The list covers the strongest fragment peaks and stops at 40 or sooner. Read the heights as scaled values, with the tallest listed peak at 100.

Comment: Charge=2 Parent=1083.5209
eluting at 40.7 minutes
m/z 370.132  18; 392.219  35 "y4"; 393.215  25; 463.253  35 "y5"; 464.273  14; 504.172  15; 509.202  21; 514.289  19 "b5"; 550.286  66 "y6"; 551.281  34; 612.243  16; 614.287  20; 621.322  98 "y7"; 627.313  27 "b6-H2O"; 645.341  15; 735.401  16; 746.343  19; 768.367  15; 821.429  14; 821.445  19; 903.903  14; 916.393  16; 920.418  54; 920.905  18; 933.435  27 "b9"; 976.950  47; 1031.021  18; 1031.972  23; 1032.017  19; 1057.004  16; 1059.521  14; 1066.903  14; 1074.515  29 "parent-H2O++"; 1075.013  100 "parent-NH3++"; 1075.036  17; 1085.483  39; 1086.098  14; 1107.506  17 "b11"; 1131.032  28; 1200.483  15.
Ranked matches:
1. TLLGEMSNSSSTHSLASAGTSK: fairly high
PTMs: none; Molecular formula: C87H148N26O36S; Calculated mass: 2165.0270 Da; Cleavages seen: 7 of 21; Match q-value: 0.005; Precursor neutral mass: 2165.027 Da; Residues the ladder does not order: T1-E5, M6-S9, T12-L15, G19-K22

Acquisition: Organism(s): Adineta vaga. Sample details: material: whole animal soluble protein extract. The digest was prepared with trypsin. MS used: timsTOF Pro.